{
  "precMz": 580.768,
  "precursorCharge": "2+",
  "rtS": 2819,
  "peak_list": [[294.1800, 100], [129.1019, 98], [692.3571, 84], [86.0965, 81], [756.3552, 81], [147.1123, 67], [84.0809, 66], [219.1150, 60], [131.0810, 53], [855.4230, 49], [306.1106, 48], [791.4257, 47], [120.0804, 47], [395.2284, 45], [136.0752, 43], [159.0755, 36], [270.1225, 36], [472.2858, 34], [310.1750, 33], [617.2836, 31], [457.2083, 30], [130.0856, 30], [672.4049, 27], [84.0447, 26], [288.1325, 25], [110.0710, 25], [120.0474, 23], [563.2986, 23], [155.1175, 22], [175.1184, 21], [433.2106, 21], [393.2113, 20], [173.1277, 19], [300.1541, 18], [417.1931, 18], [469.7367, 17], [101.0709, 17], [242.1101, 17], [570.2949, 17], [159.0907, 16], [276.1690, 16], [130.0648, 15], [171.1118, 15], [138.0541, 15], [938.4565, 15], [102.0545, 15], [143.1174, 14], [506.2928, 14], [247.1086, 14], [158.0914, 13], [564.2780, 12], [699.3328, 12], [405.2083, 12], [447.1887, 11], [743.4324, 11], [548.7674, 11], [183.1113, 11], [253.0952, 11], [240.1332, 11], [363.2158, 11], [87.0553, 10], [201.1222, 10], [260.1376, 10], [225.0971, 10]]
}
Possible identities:
* SAM[Oxidation]VGELM[Oxidation]YK: 99%
Matched intensity: 55% | Bond coverage: 8 of 9 | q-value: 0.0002 | From protein: SLC25A12_13 (MEDL_17597, A0A8S3R2V2) | Residues: 398-407 | Precursor neutral mass: 1159.521 Da
Peak annotations:
- 147.1123: y1
- 310.1750: y2
- 457.2083: y3
- 570.2949: y4
- 699.3328: y5
- 756.3552: y6
- 855.4230: y7
- 159.0755: b2
- 306.1106: b3
- 129.1019: y1-H2O
- 130.0856: y1-NH3
- 393.2113: y3-CH4SO
- 506.2928: y4-CH4SO
- 692.3571: y6-CH4SO
- 791.4257: y7-CH4SO
- 938.4565: y8-CH4SO
- 242.1101: b3-CH4SO
- 131.0810: a2
- 548.7674: parent-CH4SO++
- 300.1541: int(GEL)
- 447.1887: int(GELM[Oxidation])
- 84.0447: immonium E-H2O
- 84.0809: immonium K-NH3
- 86.0965: immonium L/I
- 102.0545: immonium E
- 136.0752: immonium Y

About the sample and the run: Species sampled: Mytilus edulis. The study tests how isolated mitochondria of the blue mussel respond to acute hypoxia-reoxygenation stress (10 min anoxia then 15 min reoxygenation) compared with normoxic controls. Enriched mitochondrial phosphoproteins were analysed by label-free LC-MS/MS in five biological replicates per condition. Sample details: material: digestive gland mitochondria; extract: phosphoprotein enrichment; treatment: hypoxia-reoxygenation (10 min anoxia, 15 min reoxygenation). The protein sample was treated with trypsin for digestion. The instrument used was Q Exactive.